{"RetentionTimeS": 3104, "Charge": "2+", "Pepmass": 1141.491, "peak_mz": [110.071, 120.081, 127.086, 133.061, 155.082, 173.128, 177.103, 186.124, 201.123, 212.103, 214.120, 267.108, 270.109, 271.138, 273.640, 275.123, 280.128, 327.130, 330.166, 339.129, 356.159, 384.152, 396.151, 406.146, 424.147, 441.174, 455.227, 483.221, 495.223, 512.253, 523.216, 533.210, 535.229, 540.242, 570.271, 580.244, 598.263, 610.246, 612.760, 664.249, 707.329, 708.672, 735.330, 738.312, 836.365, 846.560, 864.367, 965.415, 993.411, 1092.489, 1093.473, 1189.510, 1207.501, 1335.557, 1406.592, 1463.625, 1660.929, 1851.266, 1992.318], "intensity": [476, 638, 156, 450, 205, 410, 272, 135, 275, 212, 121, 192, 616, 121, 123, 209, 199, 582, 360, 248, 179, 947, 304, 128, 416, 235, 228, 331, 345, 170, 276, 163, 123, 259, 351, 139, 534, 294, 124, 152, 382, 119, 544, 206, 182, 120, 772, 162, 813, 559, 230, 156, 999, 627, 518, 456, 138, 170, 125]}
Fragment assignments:
133.061	y1
280.128	y2
201.123	b2
330.166	b3
598.263	b5
735.330	b6
864.367	b7
993.411	b8
1092.489	b9
1207.501	b10
1335.557	b11
1406.592	b12
1463.625	b13
1189.510	b10-H2O
173.128	a2
570.271	a5
707.329	a6
965.415	a8
127.086	internal GP-CO
155.082	internal GP
186.124	internal NV-CO
212.103	internal GPG
214.120	internal NV
267.108	internal HE
270.109	internal PGD
271.138	internal NVG
275.123	internal HH
327.130	internal GPGD
384.152	internal PGDN
396.151	internal HEE
483.221	internal PGDNV
495.223	internal HEEV
533.210	internal HHEE
540.242	internal PGDNVG
110.071	imm(H)
120.081	imm(F)
Proposed peptide: TVEMHHEEVDQAGPGDNVGFN
Probability: 99%
Chemical formula: C95H140N28O36S | Calculated mass: 2280.9706 Da | Intensity explained: 77% | Observed mass: 2280.967 Da | Cleavage: one end was not made by the enzyme | Order not fixed by the main ion series: T1-V2, M4-H5, P14-G19

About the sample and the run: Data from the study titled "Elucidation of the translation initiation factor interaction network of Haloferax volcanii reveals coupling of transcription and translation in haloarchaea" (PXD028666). Organism(s): Haloferax volcanii. Nickel-chelating Sepharose affinity eluates dialyzed, trypsin digested, C18 desalted; nanoLC on 50 cm C18 column, Orbitrap Velos Pro, data-dependent CID or HCD MS/MS; Proteome Discoverer SEQUEST search. The sample: material: cytoplasmic extract, nickel affinity eluate; extract: His6-tag co-affinity isolation, tryptic digest. enzyme=trypsin. Instrument = LTQ Orbitrap Velos; fragmentation = HCD.